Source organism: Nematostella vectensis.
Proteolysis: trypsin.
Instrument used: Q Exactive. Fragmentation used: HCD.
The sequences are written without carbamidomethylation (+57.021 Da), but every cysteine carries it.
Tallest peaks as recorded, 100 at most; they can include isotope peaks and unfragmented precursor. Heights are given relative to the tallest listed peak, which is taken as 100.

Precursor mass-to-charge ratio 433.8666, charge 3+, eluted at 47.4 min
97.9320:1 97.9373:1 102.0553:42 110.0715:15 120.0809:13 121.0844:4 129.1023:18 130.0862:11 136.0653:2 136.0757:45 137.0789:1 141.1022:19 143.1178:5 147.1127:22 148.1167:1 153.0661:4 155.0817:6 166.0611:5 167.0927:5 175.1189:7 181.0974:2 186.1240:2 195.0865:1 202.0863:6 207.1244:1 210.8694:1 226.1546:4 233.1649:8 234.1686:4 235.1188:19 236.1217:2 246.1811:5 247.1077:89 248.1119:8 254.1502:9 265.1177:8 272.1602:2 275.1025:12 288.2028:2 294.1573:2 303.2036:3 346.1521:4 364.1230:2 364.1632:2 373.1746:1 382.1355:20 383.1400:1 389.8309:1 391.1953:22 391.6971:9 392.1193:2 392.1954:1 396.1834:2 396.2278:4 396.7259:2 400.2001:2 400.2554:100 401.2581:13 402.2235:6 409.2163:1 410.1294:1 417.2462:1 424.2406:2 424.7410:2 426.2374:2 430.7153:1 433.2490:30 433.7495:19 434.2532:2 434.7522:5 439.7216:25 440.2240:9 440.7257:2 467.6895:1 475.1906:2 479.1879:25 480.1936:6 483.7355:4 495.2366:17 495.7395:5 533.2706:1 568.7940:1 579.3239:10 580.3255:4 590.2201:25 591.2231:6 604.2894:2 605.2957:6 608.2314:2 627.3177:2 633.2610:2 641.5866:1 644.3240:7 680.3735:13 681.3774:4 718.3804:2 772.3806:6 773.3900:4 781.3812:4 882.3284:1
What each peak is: 147.1127 [y1 +K], 246.1811 [y2 +V], 303.2036 [y3 +G], 400.2554 [y4 +P], 644.3240 [y6 +ED], 781.3812 [y7 +H], 391.1953 [y7²⁺], 439.7216 [y8²⁺ +P], 129.1023 [y1-H2O], 130.0862 [y1-NH3], 430.7153 [y8-H2O²⁺], 495.2366 [y9-H2O²⁺], 275.1025 [b2-H2O], 882.3284 [b7-H2O], 102.0553 [a1], 265.1177 [a2], 155.0817 [internal PG], 207.1244 [internal PH-CO], 235.1188 [internal PH], 254.1502 [internal PGV], 346.1521 [internal EPH-H2O], 364.1230 [internal HED-H2O], 364.1632 [internal EPH], 382.1355 [internal HED], 479.1879 [internal PHED], 633.2610 [internal PHEDPG], 110.0715 [immonium H], 136.0757 [immonium Y], 137.0789 [immonium Y iso1], 148.1167 [y1 iso1], 236.1217 [internal PH iso1], 383.1400 [internal HED iso1], 391.6971 [y7²⁺ iso1], 392.1954 [y7²⁺ iso2], 401.2581 [y4 iso1], 440.2240 [y8²⁺ iso1], 440.7257 [y8²⁺ iso2], 480.1936 [internal PHED iso1], 495.7395 [y9-H2O²⁺ iso1]
Leading candidate: EYEPHEDPGVK
Estimated confidence: secure, 99%
PTMs: none; Monoisotopic mass: 1298.5779 Da; Precursor error: +0.1 ppm; Intensity explained: 57%; Cleavages seen: 7 of 10; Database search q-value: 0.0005; Protein match: Transaldolase (NEMVEDRAFT_v1g177058, A7RF51); Observed mass: 1298.578 Da